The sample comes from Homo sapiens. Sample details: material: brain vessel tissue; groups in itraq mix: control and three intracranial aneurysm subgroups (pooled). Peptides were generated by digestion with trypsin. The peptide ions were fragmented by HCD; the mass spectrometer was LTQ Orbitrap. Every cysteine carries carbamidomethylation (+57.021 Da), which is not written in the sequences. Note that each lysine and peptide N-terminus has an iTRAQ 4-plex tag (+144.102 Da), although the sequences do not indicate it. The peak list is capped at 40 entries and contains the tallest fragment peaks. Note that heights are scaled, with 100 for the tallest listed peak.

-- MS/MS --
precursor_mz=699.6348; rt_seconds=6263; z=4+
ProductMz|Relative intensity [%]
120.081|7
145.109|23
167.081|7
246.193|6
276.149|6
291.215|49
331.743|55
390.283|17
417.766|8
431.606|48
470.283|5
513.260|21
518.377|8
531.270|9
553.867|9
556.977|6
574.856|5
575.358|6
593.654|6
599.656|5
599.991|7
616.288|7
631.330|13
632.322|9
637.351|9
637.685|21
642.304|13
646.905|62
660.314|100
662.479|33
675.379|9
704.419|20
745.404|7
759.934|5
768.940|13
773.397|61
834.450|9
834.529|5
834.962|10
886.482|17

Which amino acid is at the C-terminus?
K = lysine.

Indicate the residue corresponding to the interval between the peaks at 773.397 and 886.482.
The match is leucine or isoleucine (L/I): gap 113.085, residue mass 113.084.

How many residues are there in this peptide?
Its length is 19 residues.

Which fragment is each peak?
660.314  b5
646.905  y7 2+
773.397  b6
331.743  y3 2+
291.215  y1
431.606  y7 3+
662.479  y3
145.109  intact tag
513.260  b4-H2O
704.419  y8 2+
390.283  y2
886.482  b7
631.330  int(DWKG)
768.940  y9 2+
642.304  b5-H2O
553.867  y6 2+
531.270  b4
632.322  a5
637.351  y12 3+
417.766  y5 2+
745.404  a6
599.991  y11 3+ isotope
276.149  b1
599.656  y11 3+
834.529  y5
759.934  y9-H2O 2+

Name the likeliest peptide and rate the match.
MGPTELLIEMEDWKGDKVK
P(correct): 0.99
Alternatives: nothing close

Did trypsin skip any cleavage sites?
2, on the C-terminal side of K14 and K17.

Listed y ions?
y1, y2, y3, y5, y6, y7, y8, y9, y11 and y12.